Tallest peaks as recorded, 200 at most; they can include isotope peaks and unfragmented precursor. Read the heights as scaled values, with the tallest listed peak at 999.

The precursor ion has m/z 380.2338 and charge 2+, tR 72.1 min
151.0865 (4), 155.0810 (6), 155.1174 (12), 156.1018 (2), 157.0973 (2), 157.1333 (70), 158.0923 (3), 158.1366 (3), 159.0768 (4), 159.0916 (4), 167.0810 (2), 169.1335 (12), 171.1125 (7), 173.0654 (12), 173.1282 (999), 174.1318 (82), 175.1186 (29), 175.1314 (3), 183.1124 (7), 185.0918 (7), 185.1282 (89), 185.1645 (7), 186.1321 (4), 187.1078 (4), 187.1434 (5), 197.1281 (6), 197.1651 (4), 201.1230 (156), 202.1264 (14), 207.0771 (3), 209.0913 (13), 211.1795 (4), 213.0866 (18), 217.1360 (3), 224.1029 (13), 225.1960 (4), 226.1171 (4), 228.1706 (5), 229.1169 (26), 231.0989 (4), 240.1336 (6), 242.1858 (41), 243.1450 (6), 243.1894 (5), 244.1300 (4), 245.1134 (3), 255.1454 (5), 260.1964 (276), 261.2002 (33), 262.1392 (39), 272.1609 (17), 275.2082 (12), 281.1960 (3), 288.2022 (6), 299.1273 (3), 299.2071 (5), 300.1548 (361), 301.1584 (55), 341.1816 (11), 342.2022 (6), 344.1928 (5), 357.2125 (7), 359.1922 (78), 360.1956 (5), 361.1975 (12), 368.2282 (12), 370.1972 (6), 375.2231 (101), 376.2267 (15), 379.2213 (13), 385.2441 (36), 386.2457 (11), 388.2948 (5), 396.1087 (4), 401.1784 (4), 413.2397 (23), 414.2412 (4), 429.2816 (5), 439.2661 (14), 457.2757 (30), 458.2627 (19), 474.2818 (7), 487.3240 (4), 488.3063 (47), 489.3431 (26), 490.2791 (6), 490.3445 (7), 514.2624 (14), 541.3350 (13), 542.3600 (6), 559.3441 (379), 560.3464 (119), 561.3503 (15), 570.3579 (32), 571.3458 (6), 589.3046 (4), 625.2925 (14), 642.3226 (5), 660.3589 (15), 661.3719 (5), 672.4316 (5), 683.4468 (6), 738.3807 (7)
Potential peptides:
1. SIALDLK: 0.98
Modified residues: none
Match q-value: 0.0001
Neutral mass: 758.453 Da
Labelled peaks: 157.1333: internal-IA-CO, 158.1366: internal-IA-CO M+1, 173.1282: a2, 174.1318: a2 M+1, 183.1124: b2-H2O, 185.1282: internal-IA, 186.1321: internal-IA M+1, 201.1230: b2, 202.1264: b2 M+1, 229.1169: internal-LD, 242.1858: y2-H2O, 243.1894: y2-H2O M+1, 260.1964: y2, 261.2002: y2 M+1, 272.1609: b3, 300.1548: internal-ALD, 301.1584: internal-ALD M+1, 342.2022: internal-LDL, 357.2125: y3-H2O, 375.2231: y3, 376.2267: y3 M+1, 385.2441: b4, 386.2457: b4 M+1, 413.2397: internal-IALD, 414.2412: internal-IALD M+1, 488.3063: y4, 541.3350: y5-H2O, 559.3441: y5, 560.3464: y5 M+1, 561.3503: y5 M+2, 672.4316: y6
Probably co-isolated: KGISALIVPDK [z=3] - 262.1392: y2, 299.2071: b3, 359.1922: y3, 457.2757: b5, 458.2627: y4, 570.3579: b6, 571.3458: y5, 683.4468: b7

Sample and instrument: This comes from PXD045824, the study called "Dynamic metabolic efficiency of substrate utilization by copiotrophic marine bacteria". Species listed for the study: Alteromonas macleodii and Ruegeria pomeroyi DSS-3. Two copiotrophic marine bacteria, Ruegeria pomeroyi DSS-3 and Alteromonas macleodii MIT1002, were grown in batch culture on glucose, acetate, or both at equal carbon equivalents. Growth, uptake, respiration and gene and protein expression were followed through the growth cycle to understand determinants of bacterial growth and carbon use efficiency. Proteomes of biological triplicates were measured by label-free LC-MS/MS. Sample conditions: strain: DSS-3; material: cells; medium: acetate. Proteins were cut into peptides with trypsin. The instrument was Orbitrap Fusion.